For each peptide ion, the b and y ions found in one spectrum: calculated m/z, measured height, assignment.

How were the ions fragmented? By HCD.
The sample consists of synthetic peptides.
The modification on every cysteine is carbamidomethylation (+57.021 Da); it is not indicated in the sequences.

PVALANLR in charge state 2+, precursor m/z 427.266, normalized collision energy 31
756.473=30% (y7)
657.404=100% (y6)
586.367=18% (y5)
473.283=14% (y4)
402.246=5% (y3)
381.250=33% (b4)
293.687=1% (y5(2+))
288.203=6% (y2)
268.166=15% (b3)
197.128=36% (b2)
175.119=37% (y1)

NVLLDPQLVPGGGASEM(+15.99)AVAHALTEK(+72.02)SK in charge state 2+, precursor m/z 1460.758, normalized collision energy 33
1928.938=87% (y19)
1864.947=100% (b19)
1831.885=16% (y18)
1183.605=27% (y23(2+))
1155.637=10% (y10)
1056.568=50% (y9)
992.578=38% (b9)
985.531=45% (y8)
964.973=74% (y19(2+))
893.509=45% (b8)
848.472=29% (y7)
780.425=20% (b7)
777.435=23% (y6)
664.351=18% (y5)
555.314=48% (b5)
434.261=18% (y3)
327.203=97% (b3)
214.119=85% (b2)

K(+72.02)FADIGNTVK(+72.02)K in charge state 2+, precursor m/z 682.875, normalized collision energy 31
1164.626=36% (y10)
1017.557=100% (y9)
946.520=64% (y8)
831.493=64% (y7)
718.409=82% (y6)
661.388=35% (y5)
647.340=4% (b5)
547.345=16% (y4)
534.256=46% (b4)
509.282=9% (y9(2+))
460.230=1% (b8(2+))
446.297=28% (y3)
419.229=93% (b3)
348.192=75% (b2)
347.229=49% (y2)
324.174=3% (b5(2+))
147.113=64% (y1)

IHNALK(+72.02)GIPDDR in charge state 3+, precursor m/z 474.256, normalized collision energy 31
1016.589=1% (b9)
919.536=1% (b8)
872.447=2% (y7)
806.452=36% (b7)
749.430=12% (b6)
672.331=33% (y6)
566.311=2% (b10(2+))
549.314=23% (b5)
502.226=100% (y4)
436.230=22% (b4)
405.173=9% (y3)
403.730=11% (b7(2+))
375.219=14% (b6(2+))
365.193=10% (b3)
290.146=60% (y2)
251.616=35% (y4(2+))
251.150=15% (b2)
175.119=79% (y1)

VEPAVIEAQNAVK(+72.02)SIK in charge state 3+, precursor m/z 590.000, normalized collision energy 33
1371.784=6% (y12)
1272.716=19% (y11)
1159.632=29% (y10)
1030.589=30% (y9)
959.552=20% (y8)
831.493=100% (y7)
809.440=9% (b8)
770.441=5% (y14(2+))
738.403=13% (b7)
717.451=56% (y6)
646.413=91% (y5)
609.361=26% (b6)
547.345=96% (y4)
496.277=31% (b5)
480.280=3% (y8(2+))
397.208=22% (b4)
347.229=48% (y3)
326.171=4% (b3)
323.710=3% (y5(2+))
260.197=17% (y2)
229.118=74% (b2)
147.113=45% (y1)

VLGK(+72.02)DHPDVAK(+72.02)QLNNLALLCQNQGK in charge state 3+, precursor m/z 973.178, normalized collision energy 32
1545.827=11% (b13)
1304.684=6% (b11)
1258.657=13% (y11)
1104.568=33% (b10)
1033.531=53% (b9)
979.521=29% (b17(2+))
960.493=7% (y8)
944.002=100% (b16(2+))
934.463=9% (b8)
847.409=11% (y7)
773.417=23% (b13(2+))
722.383=70% (b6)
716.875=20% (b12(2+))
686.854=6% (y12(2+))
652.846=6% (b11(2+))
585.324=14% (b5)
574.294=61% (y5)
572.811=43% (y10(2+))
517.269=9% (b9(2+))
470.297=6% (b4)
446.236=63% (y4)
332.193=7% (y3)
270.181=4% (b3)
213.160=47% (b2)
204.134=28% (y2)
147.113=30% (y1)

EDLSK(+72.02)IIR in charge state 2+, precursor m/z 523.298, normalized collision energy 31
916.546=9% (y7)
801.519=30% (y6)
688.435=100% (y5)
645.309=2% (b5)
601.403=43% (y4)
445.193=2% (b4)
436.242=1% (b7(2+))
401.287=71% (y3)
358.161=7% (b3)
344.721=11% (y5(2+))
288.203=52% (y2)
245.077=37% (b2)
175.119=72% (y1)

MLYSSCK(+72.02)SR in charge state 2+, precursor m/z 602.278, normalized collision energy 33
462.267=20% (y3)
408.195=15% (b3)
262.151=16% (y2)
245.132=100% (b2)
175.119=29% (y1)

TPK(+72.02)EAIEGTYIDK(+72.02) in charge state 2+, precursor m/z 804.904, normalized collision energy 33
1410.700=53% (y11)
1210.584=100% (y10)
1081.541=87% (y9)
1010.504=51% (y8)
897.420=80% (y7)
754.380=78% (y12(2+))
712.388=18% (b6)
705.854=20% (y11(2+))
599.304=39% (b5)
528.266=43% (b4)
399.224=80% (b3)
199.108=31% (b2)

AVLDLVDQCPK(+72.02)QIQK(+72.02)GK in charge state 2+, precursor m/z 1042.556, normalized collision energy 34
1311.661=28% (b11)
1070.620=100% (y8)
773.452=24% (y6)
645.393=42% (y5)
611.376=13% (b6)
535.814=7% (y8(2+))
532.309=34% (y4)
512.308=28% (b5)
404.250=43% (y3)
399.224=99% (b4)
284.197=17% (b3)
204.134=24% (y2)
171.113=44% (b2)
147.113=21% (y1)

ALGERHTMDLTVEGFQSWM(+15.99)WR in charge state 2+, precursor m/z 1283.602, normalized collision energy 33
1785.859=41% (b16)
1657.800=40% (b15)
242.150=45% (b3)
185.128=55% (b2)
175.119=100% (y1)

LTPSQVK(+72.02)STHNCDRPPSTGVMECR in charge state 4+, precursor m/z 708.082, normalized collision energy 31
1040.000=8% (b18(2+))
989.476=4% (b17(2+))
913.499=1% (b8)
872.397=2% (y22(3+))
839.858=4% (y14(2+))
770.857=7% (b13(2+))
633.328=6% (b11(2+))
560.241=1% (y14(3+))
527.282=4% (b5)
347.654=2% (y5(2+))
215.139=100% (b2)
175.119=47% (y1)